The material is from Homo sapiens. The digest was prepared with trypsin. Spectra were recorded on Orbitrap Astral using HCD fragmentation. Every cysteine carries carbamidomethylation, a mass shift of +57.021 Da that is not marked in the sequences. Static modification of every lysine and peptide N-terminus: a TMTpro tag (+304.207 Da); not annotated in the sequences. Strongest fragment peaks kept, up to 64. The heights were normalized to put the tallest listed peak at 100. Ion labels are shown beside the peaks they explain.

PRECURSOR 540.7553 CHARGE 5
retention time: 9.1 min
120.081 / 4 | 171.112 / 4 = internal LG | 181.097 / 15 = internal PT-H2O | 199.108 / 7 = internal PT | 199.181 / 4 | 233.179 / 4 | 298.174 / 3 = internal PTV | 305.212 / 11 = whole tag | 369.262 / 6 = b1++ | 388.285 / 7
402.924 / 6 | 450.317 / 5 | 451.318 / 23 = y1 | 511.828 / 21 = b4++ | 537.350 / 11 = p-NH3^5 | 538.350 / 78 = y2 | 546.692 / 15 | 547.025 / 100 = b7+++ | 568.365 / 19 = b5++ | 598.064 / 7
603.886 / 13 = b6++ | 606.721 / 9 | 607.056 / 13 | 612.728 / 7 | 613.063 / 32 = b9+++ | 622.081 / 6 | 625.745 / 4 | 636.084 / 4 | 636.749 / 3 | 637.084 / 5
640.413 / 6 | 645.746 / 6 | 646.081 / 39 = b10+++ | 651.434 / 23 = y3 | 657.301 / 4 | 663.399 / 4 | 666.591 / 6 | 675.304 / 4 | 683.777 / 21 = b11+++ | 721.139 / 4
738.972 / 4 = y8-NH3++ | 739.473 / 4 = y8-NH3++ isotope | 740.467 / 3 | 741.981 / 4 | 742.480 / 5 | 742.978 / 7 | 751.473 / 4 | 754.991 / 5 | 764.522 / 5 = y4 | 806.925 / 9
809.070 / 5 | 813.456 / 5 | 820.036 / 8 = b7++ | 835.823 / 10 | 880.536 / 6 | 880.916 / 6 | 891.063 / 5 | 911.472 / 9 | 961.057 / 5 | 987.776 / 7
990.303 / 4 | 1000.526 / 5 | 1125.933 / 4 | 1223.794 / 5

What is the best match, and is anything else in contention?
1. KLGN[Deamidated]LAKPTVIISK | fairly confident, 95%

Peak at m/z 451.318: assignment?
m/z: 451.318 | Ion: y1 | Description: the last residue (K), charge 1+